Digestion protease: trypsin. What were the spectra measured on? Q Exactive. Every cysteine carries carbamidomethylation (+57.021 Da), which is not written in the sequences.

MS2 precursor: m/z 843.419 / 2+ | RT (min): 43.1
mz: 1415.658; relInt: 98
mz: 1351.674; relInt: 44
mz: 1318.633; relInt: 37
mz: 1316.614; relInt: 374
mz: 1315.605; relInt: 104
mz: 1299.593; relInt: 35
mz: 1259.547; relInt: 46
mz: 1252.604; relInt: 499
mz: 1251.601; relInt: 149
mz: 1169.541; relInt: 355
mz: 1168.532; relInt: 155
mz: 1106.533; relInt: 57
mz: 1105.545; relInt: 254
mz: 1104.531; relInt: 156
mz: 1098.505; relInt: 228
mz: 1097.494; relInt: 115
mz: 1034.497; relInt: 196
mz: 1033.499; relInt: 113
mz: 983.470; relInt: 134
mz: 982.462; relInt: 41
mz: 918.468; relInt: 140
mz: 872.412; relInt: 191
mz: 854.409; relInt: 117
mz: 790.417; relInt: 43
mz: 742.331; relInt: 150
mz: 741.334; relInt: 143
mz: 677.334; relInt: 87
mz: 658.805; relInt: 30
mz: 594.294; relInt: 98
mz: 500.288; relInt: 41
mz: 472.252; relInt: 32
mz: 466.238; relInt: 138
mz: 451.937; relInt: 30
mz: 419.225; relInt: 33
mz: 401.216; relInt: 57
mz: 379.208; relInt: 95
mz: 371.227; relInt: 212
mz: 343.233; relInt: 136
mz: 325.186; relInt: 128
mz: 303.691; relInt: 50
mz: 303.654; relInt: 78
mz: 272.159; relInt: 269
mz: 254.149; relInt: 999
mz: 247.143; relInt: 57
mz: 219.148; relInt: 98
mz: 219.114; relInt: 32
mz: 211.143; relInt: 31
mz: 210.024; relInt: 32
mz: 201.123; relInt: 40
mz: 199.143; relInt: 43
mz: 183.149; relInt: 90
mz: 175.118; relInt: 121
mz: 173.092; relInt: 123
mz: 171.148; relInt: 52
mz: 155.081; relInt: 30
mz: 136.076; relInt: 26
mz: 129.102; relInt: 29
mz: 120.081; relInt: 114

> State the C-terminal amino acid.
The residue is arginine (R).

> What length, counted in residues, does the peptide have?
Residues: 15.

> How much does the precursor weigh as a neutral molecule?
By the relation M = (m/z − 1.00728) × 2, M is 1684.823 Da.

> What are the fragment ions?
175.118 y1, 379.208 y3, 466.238 y4, 594.294 y5, 741.334 y6, 854.409 y7, 982.462 y8, 1097.494 y9, 1168.532 y10, 1315.605 y11, 173.092 b2, 272.159 b3, 371.227 b4, 677.334 y6-CH4SO, 790.417 y7-CH4SO, 918.468 y8-CH4SO, 1033.499 y9-CH4SO, 1104.531 y10-CH4SO, 1251.601 y11-CH4SO, 155.081 b2-H2O, 254.149 b3-H2O, 500.288 b5-H2O, 343.233 a4, 120.081 imm(F)

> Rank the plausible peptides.
ATVVFADQLM[Oxidation]QSGFR 99%

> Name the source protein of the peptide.
DNA-directed RNA polymerase subunit beta' (rpoC, A0A2S8I1R0, Burkholderia cepacia), residues 621 to 635 (other genes whose proteins hold it: 1).

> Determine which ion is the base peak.
The ion b3-H2O accounts for m/z 254.149: the first 3 residues (ATV), charge 1+ after loss of water.

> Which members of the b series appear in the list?
b2, b3 and b4.